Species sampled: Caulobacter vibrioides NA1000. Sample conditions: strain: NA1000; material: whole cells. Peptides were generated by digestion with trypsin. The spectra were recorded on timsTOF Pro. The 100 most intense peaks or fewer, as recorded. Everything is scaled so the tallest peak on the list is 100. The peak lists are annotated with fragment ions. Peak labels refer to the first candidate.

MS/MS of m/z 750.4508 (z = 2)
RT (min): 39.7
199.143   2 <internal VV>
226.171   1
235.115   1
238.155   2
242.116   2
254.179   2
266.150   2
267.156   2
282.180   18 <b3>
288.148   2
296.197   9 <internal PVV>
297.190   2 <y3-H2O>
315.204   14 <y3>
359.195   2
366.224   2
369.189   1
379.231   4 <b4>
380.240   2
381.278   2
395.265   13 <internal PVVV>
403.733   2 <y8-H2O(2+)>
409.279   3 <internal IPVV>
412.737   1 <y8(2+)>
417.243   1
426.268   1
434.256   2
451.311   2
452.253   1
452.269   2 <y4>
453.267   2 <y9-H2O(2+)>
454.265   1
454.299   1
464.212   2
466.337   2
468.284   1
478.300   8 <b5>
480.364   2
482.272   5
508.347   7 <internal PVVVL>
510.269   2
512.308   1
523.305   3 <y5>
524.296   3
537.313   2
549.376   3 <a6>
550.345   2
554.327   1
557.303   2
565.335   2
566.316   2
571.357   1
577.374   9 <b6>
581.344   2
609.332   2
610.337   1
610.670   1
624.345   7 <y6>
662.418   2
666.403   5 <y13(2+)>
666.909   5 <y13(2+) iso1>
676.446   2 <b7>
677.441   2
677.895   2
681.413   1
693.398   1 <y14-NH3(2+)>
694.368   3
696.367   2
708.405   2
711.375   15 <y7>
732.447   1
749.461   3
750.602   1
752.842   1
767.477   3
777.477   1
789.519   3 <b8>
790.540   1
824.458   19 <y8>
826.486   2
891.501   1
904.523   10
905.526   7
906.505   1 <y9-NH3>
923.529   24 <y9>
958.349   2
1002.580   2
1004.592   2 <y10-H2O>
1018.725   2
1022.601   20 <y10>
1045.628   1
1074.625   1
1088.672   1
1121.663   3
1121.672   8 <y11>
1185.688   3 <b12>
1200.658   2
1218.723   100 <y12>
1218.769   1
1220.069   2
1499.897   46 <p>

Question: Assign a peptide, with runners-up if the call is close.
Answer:
1. PAIPVVVLSTAHPAK | high, 99%

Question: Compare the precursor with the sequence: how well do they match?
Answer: Computed m/z 750.4509, giving -0.1 ppm error.

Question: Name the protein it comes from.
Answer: Threonine synthase (CCNA_03510, A0A0H3CCG0), residues 401 to 415.